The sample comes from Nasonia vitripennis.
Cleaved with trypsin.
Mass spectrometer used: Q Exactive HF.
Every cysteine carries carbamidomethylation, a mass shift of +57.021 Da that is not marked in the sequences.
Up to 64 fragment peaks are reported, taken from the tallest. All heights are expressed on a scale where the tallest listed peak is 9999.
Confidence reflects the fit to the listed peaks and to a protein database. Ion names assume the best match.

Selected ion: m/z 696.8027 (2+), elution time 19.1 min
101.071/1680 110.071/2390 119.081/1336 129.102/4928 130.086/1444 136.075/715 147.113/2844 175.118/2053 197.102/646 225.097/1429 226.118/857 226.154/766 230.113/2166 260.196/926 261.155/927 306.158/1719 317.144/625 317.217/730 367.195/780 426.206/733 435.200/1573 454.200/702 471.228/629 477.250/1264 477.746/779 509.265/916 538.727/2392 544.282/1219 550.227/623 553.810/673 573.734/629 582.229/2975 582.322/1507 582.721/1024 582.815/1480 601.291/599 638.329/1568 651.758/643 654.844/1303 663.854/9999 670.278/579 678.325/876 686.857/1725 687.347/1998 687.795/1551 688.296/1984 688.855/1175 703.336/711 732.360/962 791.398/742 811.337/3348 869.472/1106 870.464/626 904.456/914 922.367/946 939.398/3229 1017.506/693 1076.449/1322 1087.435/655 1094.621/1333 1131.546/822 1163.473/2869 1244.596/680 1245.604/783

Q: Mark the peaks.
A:
m/z 175.118: y1 +R
m/z 306.158: y2 +M
m/z 435.200: y3 +E
m/z 550.227: y4 +D
m/z 811.337: y6 +FN
m/z 939.398: y7 +Q
m/z 1076.449: y8 +H
m/z 538.727: y8++
m/z 1163.473: y9 +S
m/z 230.113: b2 +TQ
m/z 317.144: b3 +S
m/z 454.200: b4 +H
m/z 1087.435: b9
m/z 922.367: y7-NH3
m/z 573.734: y9-NH3++
m/z 426.206: a4
m/z 687.795: precursor-H2O++
m/z 101.071: imm. Q
m/z 110.071: imm. H
m/z 688.296: precursor-H2O++ isotope

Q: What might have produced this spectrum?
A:
* TQSHQFNDEMR 99%

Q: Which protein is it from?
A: Heat shock protein 75 kDa, mitochondrial (A0A7M7Q761), residues 624 to 634.

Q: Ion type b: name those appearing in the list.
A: b2, b3, b4 and b9.

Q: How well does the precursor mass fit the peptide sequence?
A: Calculation gives m/z 696.8017, hence an error of +1.5 ppm.

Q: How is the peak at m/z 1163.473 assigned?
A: You are looking at y9 at m/z 1163.473, which corresponds to the last 9 residues (SHQFNDEMR), charge 1+.